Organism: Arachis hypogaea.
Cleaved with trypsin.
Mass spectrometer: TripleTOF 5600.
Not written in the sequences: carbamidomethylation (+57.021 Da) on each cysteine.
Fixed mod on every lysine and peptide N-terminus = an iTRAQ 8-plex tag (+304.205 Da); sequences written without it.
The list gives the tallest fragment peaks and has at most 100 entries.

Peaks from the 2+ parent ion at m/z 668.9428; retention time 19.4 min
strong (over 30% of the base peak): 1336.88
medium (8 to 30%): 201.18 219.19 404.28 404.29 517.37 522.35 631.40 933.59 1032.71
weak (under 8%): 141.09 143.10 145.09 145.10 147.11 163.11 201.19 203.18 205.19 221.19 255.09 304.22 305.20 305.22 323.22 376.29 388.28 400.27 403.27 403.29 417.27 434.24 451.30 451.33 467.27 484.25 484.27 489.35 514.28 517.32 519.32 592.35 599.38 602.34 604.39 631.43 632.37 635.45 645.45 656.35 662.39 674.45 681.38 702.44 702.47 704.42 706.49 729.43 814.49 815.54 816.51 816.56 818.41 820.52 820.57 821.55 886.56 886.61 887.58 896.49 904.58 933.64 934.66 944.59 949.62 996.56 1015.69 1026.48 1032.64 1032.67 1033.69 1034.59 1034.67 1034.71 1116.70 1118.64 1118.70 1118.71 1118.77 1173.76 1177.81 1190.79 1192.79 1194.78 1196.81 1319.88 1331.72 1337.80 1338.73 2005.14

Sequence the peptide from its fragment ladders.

The neutral mass of the precursor (m/z 668.9428, 2+) is 1335.871 Da.

Take water plus a proton (19.018) as the start and read the y series from the C-terminus:
y1 451.33: +432.31 = K(+304.21)
y2 522.35: +71.02 = A
y3 635.45: +113.10 = L/I
y4 706.49: +71.04 = A
y5 820.52: +114.03 = N
y6 933.59: +113.07 = L/I
From the last y ion to the intact peptide (MH+): 403.29 = V with the terminal +304.21

Series: b; read from: N-terminus; start: a proton (1.007):
b1 404.28: +403.27 = V with the terminal +304.21
b2 517.37: +113.09 = L/I
b3 631.40: +114.03 = N
b4 702.44: +71.04 = A
b5 815.54: +113.10 = L/I
b6 886.56: +71.02 = A
How far from the last b ion to MH+ minus water? 432.31 = K(+304.21)

Peptide matched to the spectrum: VINALAK, computed mass 1335.870 Da. The steps do not tell L from I, so the letters chosen there are not shown by the ladders.

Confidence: secure
Ion assignments: 376.29 (a1); 404.28 (b1); 451.33 (y1); 517.37 (b2); 522.35 (y2); 631.40 (b3); 635.45 (y3); 674.45 (a4); 702.44 (b4); 706.49 (y4); 815.54 (b5); 820.52 (y5); 886.56 (b6); 933.59 (y6); 1336.88 (precursor)